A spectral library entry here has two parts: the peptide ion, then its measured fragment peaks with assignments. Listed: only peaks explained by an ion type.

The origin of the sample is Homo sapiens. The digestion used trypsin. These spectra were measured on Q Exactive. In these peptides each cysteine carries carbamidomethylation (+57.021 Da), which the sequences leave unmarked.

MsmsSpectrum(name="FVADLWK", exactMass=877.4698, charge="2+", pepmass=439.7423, mass=np.array([120.081, 129.103, 147.113, 159.092, 219.150, 247.144, 300.154, 316.166, 333.193, 446.277, 486.237, 561.303, 632.342, 731.413]), height=np.array([216, 11, 25, 94, 275, 44, 82, 27, 222, 153, 87, 123, 999, 307]), ann=["F immonium", "y1-H2O", "y1", "W immonium", "a2", "b2", "int ADL", "y2-NH3", "y2", "y3", "int ADLW", "y4", "y5", "y6"])
Conf.: 99%